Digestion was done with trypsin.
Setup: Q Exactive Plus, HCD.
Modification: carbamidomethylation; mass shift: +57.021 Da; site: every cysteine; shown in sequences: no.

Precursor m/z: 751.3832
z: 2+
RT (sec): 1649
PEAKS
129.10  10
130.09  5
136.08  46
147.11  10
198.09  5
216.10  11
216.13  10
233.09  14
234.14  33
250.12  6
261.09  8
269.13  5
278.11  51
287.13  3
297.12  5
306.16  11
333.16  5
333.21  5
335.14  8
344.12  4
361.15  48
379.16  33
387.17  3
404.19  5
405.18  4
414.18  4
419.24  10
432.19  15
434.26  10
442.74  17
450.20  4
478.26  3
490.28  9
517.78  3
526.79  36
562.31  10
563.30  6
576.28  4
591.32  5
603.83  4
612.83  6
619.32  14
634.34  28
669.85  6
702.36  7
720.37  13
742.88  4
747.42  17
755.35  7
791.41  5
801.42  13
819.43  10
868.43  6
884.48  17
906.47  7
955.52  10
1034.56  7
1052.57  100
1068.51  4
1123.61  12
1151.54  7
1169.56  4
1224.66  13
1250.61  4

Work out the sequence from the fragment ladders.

Precursor m/z = 751.3832, charge = 2+, neutral mass = 1500.752 Da.

Stepping through the y ions from the C-terminus, beginning from water plus a proton (19.018):
y1 147.11: +128.09 = K
y2 234.14: +87.03 = S
y3 333.21: +99.07 = V
y4 434.26: +101.05 = T
y5 563.30: +129.04 = E
y6 634.34: +71.04 = A
y7 747.42: +113.08 = L/I
y8 884.48: +137.06 = H
y9 955.52: +71.04 = A
y10 1052.57: +97.05 = P
y11 1123.61: +71.04 = A
y12 1224.66: +101.05 = T
Remaining mass between the last y ion and MH+: 277.10 = possibly N + Y

b series, read from the N-terminus, starting from a proton (1.007):
b2 278.11: +277.10 = possibly N + Y
b3 379.16: +101.05 = T
b4 450.20: +71.04 = A
b 755.35: +305.15 = a gap, not read here
b 868.43: +113.08 = L/I
b 1068.51: +200.08 = possibly A + E
b 1169.56: +101.05 = T
End of the b ladder to MH+ - H2O: 314.19 = possibly K + W

So far the sequence reads [277.10 Da]TAPAHLAETVSK, with masses in place of the unread parts. Mass does not tell L from I, so L stands for either.

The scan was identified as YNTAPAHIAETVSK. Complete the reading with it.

277.10: YN, 277.106 by calculation
Whole peptide: calculated 1500.757 Da, measured 1500.752.

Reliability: confident, 99%
Explained peaks: 129.10 -> y1-H2O | 130.09 -> y1-NH3 | 136.08 -> Imm-Y | 147.11 -> y1 | 198.09 -> int. NT-H2O | 216.10 -> int. NT | 216.13 -> y2-H2O | 234.14 -> y2 | 250.12 -> a2 | 261.09 -> b2-NH3 | 269.13 -> int. NTA-H2O | 278.11 -> b2 | 287.13 -> int. NTA | 306.16 -> int. PAH | 333.21 -> y3 | 361.15 -> b3-H2O | 379.16 -> b3 | 419.24 -> int. PAHI | 432.19 -> b4-H2O | 434.26 -> y4 | 442.74 -> y8^2+ | 450.20 -> b4 | 490.28 -> int. PAHIA | 517.78 -> y10-H2O^2+ | 526.79 -> y10^2+ | 562.31 -> y11^2+ | 563.30 -> y5 | 576.28 -> b11-H2O^2+ | 603.83 -> y12-H2O^2+ | 612.83 -> y12^2+ | 619.32 -> int. PAHIAE | 634.34 -> y6 | 669.85 -> y13^2+ | 742.88 -> prec-NH3^2+ | 747.42 -> y7 | 755.35 -> b7 | 868.43 -> b8 | 884.48 -> y8 | 955.52 -> y9 | 1034.56 -> y10-H2O | 1052.57 -> y10 | 1068.51 -> b10 | 1123.61 -> y11 | 1151.54 -> b11-H2O | 1169.56 -> b11 | 1224.66 -> y12 | 1250.61 -> b12-H2O